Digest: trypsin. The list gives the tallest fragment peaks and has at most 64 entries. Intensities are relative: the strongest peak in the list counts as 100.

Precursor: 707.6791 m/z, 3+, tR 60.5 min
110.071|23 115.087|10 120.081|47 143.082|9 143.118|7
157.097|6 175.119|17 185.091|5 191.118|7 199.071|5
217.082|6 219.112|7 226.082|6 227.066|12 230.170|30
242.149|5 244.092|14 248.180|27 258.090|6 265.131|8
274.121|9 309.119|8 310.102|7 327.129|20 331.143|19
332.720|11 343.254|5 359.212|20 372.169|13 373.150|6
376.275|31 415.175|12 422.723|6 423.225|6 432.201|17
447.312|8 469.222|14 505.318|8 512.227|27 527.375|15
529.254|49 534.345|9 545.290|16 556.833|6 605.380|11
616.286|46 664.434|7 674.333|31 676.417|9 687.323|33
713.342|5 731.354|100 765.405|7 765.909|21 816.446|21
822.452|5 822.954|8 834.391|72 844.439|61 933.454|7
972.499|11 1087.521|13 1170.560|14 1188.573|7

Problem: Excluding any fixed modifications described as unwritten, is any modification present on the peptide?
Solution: Yes. The peptide carries the following: a TMT 6/10/11-plex tag on the N-terminus and carbamidomethylation on C15.

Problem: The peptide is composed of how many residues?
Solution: It has 16 residues.

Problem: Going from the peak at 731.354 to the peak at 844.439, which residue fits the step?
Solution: Observed difference: 113.085. Matching residue: leucine or isoleucine (L/I). Residue mass: 113.084.

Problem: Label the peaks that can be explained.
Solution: [(175.119, "y1 +R"), (432.201, "y3 +PC[+57.0215]"), (529.254, "y4 +P"), (265.131, "y4 2+"), (616.286, "y5 +S"), (687.323, "y6 +A"), (834.391, "y7 +F"), (933.454, "y8 +V"), (359.212, "b1 +[+229.1629]-E"), (545.290, "b2 +W"), (674.333, "b3 +E"), (731.354, "b4 +G"), (844.439, "b5 +L"), (972.499, "b6 +Q"), (1087.521, "b7 +D"), (1188.573, "b8 +T"), (415.175, "y3-NH3"), (512.227, "y4-NH3"), (713.342, "b4-H2O"), (1170.560, "b8-H2O"), (816.446, "a5"), (157.097, "internal-SP-CO"), (185.091, "internal-SP"), (191.118, "internal-FA-CO"), (199.071, "internal-DT-H2O"), (217.082, "internal-DT"), (219.112, "internal-FA"), (242.149, "internal-LQ"), (244.092, "internal-QD"), (258.090, "internal-PC[+57.0215]"), (373.150, "internal-WEG"), (120.081, "imm(F)"), (230.170, "whole tag")]

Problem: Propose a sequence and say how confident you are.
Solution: [+229.1629]-EWEGLQDTVFASPPC[+57.0215]R 0.99

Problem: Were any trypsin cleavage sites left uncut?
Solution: None.

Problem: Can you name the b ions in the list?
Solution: b1, b2, b3, b4, b5, b6, b7 and b8.